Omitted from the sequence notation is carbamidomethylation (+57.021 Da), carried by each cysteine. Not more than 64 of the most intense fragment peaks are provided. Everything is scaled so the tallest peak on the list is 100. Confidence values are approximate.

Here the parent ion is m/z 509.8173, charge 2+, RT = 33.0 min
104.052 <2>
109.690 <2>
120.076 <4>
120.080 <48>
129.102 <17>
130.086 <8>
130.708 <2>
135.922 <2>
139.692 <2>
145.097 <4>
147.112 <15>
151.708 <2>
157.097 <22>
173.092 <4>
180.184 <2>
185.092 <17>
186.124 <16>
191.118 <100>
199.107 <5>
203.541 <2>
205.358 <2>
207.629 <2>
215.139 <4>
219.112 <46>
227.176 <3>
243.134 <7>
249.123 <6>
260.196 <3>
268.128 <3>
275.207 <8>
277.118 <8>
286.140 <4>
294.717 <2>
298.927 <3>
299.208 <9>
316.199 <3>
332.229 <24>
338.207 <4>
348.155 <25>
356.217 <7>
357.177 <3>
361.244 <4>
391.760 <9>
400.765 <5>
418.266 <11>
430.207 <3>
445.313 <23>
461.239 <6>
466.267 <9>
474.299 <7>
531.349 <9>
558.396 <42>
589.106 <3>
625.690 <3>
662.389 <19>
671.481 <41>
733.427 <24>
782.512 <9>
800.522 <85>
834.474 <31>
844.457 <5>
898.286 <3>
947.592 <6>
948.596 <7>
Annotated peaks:
147.112	y(1) +K
275.207	y(2) +K
332.229	y(3) +G
445.313	y(4) +L
558.396	y(5) +I
671.481	y(6) +I
800.522	y(7) +E
400.765	y(7)^2
947.592	y(8) +F
474.299	y(8)^2
219.112	b(2) +AF
348.155	b(3) +E
461.239	b(4) +I
129.102	y(1)-H2O
130.086	y(1)-NH3
782.512	y(7)-H2O
391.760	y(7)-H2O^2
191.118	a(2)
186.124	internal GK
215.139	internal EI-CO
227.176	internal II
243.134	internal EI
249.123	internal FE-CO
277.118	internal FE
299.208	internal LGK
338.207	internal EII-H2O
356.217	internal EII
120.080	imm F
948.596	y(8) 13C
Candidate peptides:
1. AFEIILGKK - 99%
Molecular formula: C49H83N11O12
Calculated monoisotopic mass: 1017.6223 Da
Error: -2.2 ppm
Cleavages seen: 8 of 8
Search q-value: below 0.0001
Taxon: Flavobacterium johnsoniae
Order taken from the database: none
Another precursor seems to contribute: SPTAMLGTIK (2+, m/z 509.78): b(2) 185.092, y(2) 260.196, b(3) 286.140, b(4) 357.177, y(3) 361.244, y(4) 418.266, y(5) 531.349, y(6) 662.389, y(7) 733.427, y(8) 834.474

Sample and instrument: The biological material was derived from Flavobacterium johnsoniae UW101. Sample conditions: strain: UW101; extract: SDS-PAGE gel bands, trypsin digest. The sample was digested using trypsin. Which instrument? Orbitrap Fusion Lumos.